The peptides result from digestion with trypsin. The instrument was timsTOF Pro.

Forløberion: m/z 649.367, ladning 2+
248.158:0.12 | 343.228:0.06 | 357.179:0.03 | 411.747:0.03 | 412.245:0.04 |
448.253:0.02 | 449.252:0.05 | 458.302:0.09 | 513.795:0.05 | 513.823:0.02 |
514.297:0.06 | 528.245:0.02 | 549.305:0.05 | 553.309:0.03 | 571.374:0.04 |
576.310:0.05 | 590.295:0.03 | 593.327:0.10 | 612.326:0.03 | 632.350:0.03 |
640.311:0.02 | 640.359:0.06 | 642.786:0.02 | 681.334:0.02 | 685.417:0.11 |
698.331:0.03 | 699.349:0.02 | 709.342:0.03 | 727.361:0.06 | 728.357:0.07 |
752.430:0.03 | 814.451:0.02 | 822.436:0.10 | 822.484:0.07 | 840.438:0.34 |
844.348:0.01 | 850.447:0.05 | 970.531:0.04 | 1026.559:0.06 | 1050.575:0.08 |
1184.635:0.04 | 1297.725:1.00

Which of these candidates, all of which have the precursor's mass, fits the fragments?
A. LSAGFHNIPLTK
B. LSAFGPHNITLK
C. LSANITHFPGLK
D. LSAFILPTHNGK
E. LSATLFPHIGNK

(A)
In terms of matched b and y ions, the counts are 14 for A, 7 for B, 5 for C, 5 for D and 5 for E.

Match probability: 99%
Fragment ions: 248.158 y2, 343.228 y3-H2O, 411.747 y7++, 458.302 y4, 513.795 y9++, 514.297 y9++ M+1, 549.305 y10++, 571.374 y5, 576.310 b11++, 640.359 precursor-H2O++, 685.417 y6, 709.342 b7-H2O, 727.361 b7, 822.436 b8-H2O, 822.484 y7, 840.438 b8, 1026.559 y9, 1050.575 b10, 1184.635 y11, 1297.725 precursor